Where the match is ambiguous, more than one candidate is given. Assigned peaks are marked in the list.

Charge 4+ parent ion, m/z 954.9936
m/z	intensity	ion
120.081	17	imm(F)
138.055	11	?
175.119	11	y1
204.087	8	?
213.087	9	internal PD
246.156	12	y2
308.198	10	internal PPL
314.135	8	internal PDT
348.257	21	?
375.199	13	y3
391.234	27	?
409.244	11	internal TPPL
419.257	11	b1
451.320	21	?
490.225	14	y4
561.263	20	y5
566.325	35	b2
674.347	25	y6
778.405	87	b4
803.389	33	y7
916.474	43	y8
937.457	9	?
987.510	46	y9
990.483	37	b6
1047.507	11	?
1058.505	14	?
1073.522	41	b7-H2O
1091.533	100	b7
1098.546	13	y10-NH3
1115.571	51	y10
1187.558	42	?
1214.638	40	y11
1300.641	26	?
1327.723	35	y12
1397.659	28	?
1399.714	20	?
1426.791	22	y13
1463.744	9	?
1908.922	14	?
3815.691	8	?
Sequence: [+304.2071]-NFPDPDTPPLTIFSSNDDIVLVQALELADEAR
Estimated probability: 99%
Mods: a TMTpro tag on the N-terminus
Elemental formula: C164[13C]7H267N39[15N]2O57
Monoisotopic mass: 3815.9430 Da
Bonds covered: 18 of 31

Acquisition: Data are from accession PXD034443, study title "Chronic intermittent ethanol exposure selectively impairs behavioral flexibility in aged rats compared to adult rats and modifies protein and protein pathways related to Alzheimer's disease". Taxon: Rattus norvegicus. Conditions of this sample: material: hippocampus; time: aged (70 weeks old at start); tmt mix: ethanol gavage and water gavage rats; fraction: 21. Enzyme used for proteolysis: trypsin. The peptides were measured on Q Exactive HF.